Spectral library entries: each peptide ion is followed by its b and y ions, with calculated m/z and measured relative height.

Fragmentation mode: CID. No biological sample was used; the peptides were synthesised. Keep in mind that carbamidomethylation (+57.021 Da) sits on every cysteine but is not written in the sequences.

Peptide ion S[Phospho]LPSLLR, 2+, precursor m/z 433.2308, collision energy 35
175.119   5 = y1
281.090   36 = b2
288.203   11 = y2
293.190   74 = y5^2
378.142   2 = b3
401.287   4 = y3
465.174   2 = b4
488.319   6 = y4
578.259   2 = b5
585.372   100 = y5
691.343   4 = b6

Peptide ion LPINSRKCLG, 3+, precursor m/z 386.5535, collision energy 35
211.144   2 = b2
349.154   45 = y3
417.716   2 = y7^2
474.258   17 = y8^2
485.269   1 = b8^2
522.785   100 = y9^2

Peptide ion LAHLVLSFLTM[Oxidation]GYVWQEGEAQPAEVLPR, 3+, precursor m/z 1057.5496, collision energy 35
324.216   2 = b6^2
342.706   1 = y6^2
367.732   1 = b7^2
385.256   13 = y3
435.271   5 = b4
441.266   2 = b8^2
484.324   9 = y4
490.780   2 = y9^2
534.340   3 = b5
548.332   1 = b10^2
583.812   3 = y11^2
613.367   7 = y5
621.849   2 = b11^2
647.424   6 = b6
648.333   2 = y12^2
684.404   3 = y6
712.362   2 = y13^2
731.892   4 = b13^2
734.456   4 = b7
781.457   100 = y7
805.402   8 = y14^2
854.936   5 = y15^2
874.466   9 = b15^2
881.524   4 = b8
909.515   35 = y8
936.468   10 = y16^2
938.495   10 = b16^2
964.979   9 = y17^2
980.552   25 = y9
994.608   23 = b9
1003.016   33 = b17^2
1031.527   29 = b18^2
1038.496   28 = y18^2
1089.020   19 = y19^2
1095.656   9 = b10
1109.595   8 = y10
1131.567   29 = b20^2
1145.562   5 = y20^2
1166.616   31 = y11
1195.596   84 = b21^2
1219.096   5 = y21^2
1242.692   13 = b11
1244.122   6 = b22^2
1262.612   6 = y22^2
1279.641   9 = b23^2
1295.659   13 = y12
1299.713   3 = b12
1319.155   2 = y23^2
1344.162   16 = b24^2
1368.689   7 = y24^2
1393.697   52 = b25^2
1423.718   7 = y13
1425.231   5 = y25^2
1450.239   45 = b26^2
1462.776   6 = b13
1493.760   4 = y26^2
1498.765   5 = b27^2
1529.279   4 = y27^2
1561.845   11 = b14
1609.797   6 = y14
1747.924   5 = b15
1871.929   1 = y16
1875.983   2 = b16

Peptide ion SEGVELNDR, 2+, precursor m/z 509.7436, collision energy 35
175.119   2 = y1
217.082   29 = b2
274.103   12 = b3
290.146   4 = y2
373.172   33 = b4
401.706   5 = y7^2
404.189   19 = y3
466.228   3 = y8^2
502.214   11 = b5
517.273   26 = y4
615.298   7 = b6
646.315   100 = y5
729.341   1 = b7
745.384   8 = y6
802.405   81 = y7
844.368   2 = b8

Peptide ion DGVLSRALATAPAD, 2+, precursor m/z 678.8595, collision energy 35
272.124   2 = b3
302.135   66 = y3
373.172   47 = y4
474.219   16 = y5
528.296   4 = b11^2
543.301   4 = y11^2
545.257   28 = y6
576.822   6 = b12^2
612.341   15 = b13^2
621.346   2 = y13^2
628.341   3 = b6
658.341   3 = y7
699.378   4 = b7
729.378   1 = y8
812.462   42 = b8
883.500   40 = b9
885.479   2 = y9
972.511   3 = y10
984.547   73 = b10
1055.584   100 = b11
1085.595   2 = y11

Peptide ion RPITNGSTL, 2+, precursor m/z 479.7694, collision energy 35
233.150   55 = y2
254.161   15 = b2
320.182   9 = y3
363.698   11 = b7^2
367.245   30 = b3
377.203   23 = y4
414.222   64 = b8^2
468.293   15 = b4
491.246   6 = y5
582.336   17 = b5
592.294   21 = y6
639.357   21 = b6
705.378   9 = y7
726.389   100 = b7
827.437   98 = b8

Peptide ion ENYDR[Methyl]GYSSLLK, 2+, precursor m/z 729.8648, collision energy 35
244.093   1 = b2
260.197   19 = y2
373.281   7 = y3
375.164   1 = b6^2
407.156   3 = b3
456.696   1 = b7^2
460.313   12 = y4
469.277   38 = y8^2
500.212   2 = b8^2
522.183   7 = b4
526.790   6 = y9^2
543.728   5 = b9^2
547.345   15 = y5
600.270   12 = b10^2
608.322   8 = y10^2
656.812   9 = b11^2
665.344   73 = y11^2
692.300   15 = b5
710.408   4 = y6
749.321   2 = b6
767.430   17 = y7
912.385   16 = b7
937.547   33 = y8
999.417   9 = b8
1052.573   4 = y9
1086.449   20 = b9
1199.533   91 = b10
1215.637   1 = y10
1312.617   100 = b11
1329.680   3 = y11

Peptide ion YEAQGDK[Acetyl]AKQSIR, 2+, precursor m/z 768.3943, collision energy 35
288.203   3 = y2
293.113   12 = b2
364.150   4 = b3
375.235   12 = y3
417.685   16 = b7^2
436.769   5 = y7^2
492.209   5 = b4
494.283   2 = y8^2
503.294   23 = y4
517.251   100 = b9^2
522.793   9 = y9^2
549.230   1 = b5
586.823   12 = y10^2
622.341   75 = y11^2
631.389   17 = y5
664.257   7 = b6
681.338   2 = b12^2
686.863   15 = y12^2
702.426   21 = y6
834.363   7 = b7
872.531   35 = y7
905.400   4 = b8
987.558   9 = y8
1033.495   4 = b9
1044.580   47 = y9
1161.553   7 = b10
1172.638   7 = y10
1243.675   9 = y11
1248.585   2 = b11
1361.670   9 = b12

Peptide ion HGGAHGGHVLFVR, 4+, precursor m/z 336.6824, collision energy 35
175.119   3 = y1
195.088   1 = b2
211.132   2 = y3^2
230.606   10 = b5^2
237.774   8 = b8^3
252.109   1 = b3
267.674   8 = y4^2
270.797   14 = b9^3
274.187   12 = y2
287.628   1 = b7^2
308.491   22 = b10^3
317.208   5 = y5^2
323.146   8 = b4
356.157   97 = b8^2
383.881   2 = y11^3
385.737   3 = y6^2
390.537   2 = b12^3
402.888   15 = y12^3
405.691   72 = b9^2
421.256   100 = y3
442.759   19 = y8^2
460.205   1 = b5
462.233   5 = b10^2
534.340   28 = y4
535.768   10 = b11^2
574.248   3 = b7
633.408   2 = y5

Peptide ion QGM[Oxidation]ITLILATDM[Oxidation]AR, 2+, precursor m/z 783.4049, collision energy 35
333.123   7 = b3
393.191   10 = y3
446.207   10 = b4
453.739   3 = y8^2
508.218   33 = y4
510.281   3 = y9^2
547.254   7 = b5
609.266   67 = y5
617.347   7 = y11^2
660.339   40 = b6
680.303   100 = y6
690.865   10 = y12^2
719.376   17 = y13^2
773.423   53 = b7
793.387   97 = y7
886.507   27 = b8
906.471   77 = y8
957.544   23 = b9
1019.555   47 = y9
1058.591   10 = b10
1120.603   43 = y10
1173.618   3 = b11
1233.687   17 = y11
1320.654   3 = b12
1391.691   7 = b13

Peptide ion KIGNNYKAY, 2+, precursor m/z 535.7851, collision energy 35
182.081   17 = y1
207.129   3 = b4^2
242.186   5 = b2
253.118   27 = y2
299.208   1 = b3
381.213   8 = y3
409.730   4 = b7^2
413.251   2 = b4
445.248   100 = b8^2
471.738   3 = y8^2
527.294   72 = b5
544.277   3 = y4
658.320   3 = y5
690.357   31 = b6
772.362   3 = y6
818.452   62 = b7
829.384   34 = y7
889.489   6 = b8
942.468   25 = y8